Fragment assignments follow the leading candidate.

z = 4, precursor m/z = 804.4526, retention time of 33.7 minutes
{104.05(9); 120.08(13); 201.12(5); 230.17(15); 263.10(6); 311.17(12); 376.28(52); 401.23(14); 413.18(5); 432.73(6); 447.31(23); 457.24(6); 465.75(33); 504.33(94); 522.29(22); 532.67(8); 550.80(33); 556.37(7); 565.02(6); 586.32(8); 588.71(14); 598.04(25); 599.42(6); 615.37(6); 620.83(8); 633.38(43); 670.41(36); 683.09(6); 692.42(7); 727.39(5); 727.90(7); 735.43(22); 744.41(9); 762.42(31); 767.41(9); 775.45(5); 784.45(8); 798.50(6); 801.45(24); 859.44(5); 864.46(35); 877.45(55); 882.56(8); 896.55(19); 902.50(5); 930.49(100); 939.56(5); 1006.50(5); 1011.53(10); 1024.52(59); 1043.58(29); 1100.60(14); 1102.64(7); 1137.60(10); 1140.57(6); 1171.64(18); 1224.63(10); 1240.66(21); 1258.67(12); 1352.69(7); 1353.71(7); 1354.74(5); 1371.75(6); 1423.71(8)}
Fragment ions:
m/z 864.46: y8
m/z 598.04: b9³⁺
m/z 735.43: b12³⁺
m/z 896.55: b9²⁺
m/z 230.17: whole tag
m/z 120.08: Imm-F
m/z 1011.53: y9
m/z 767.41: y7
m/z 1423.71: y12
m/z 532.67: b7³⁺
m/z 784.45: b13³⁺
m/z 692.42: b11³⁺
m/z 1102.64: b12²⁺
m/z 798.50: b7²⁺
m/z 432.73: y8²⁺
m/z 1140.57: y10
m/z 565.02: b8³⁺
m/z 1354.74: y19-NH3²⁺
Likeliest peptide: [+229.1629]-LFFK[+229.1629]DK[+229.1629]EPVPWEFPSSLAFSR, strong
Modifications: a TMT 6/10/11-plex tag on the N-terminus, a TMT 6/10/11-plex tag on K4 and a TMT 6/10/11-plex tag on K6
Chemical formula: C147[13C]12H235N30[15N]3O37
Calculated monoisotopic mass: 3213.7835 Da
Cleavages seen: 7 of 20
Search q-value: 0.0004
From protein: Dynein axonemal heavy chain 17 (DNAH17, Q9UFH2)
Residues: 396-416
Protein's organism: Homo sapiens
Precursor neutral mass: 3213.781 Da
Stretches of unproven order: L1-E7, P10-W11, S15-R21

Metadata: Material from Homo sapiens was analysed. Conditions of this sample: material: sperm from semen; clinical group: normal. The proteins had been digested by trypsin. MS/MS on Orbitrap Fusion, fragmentation by HCD.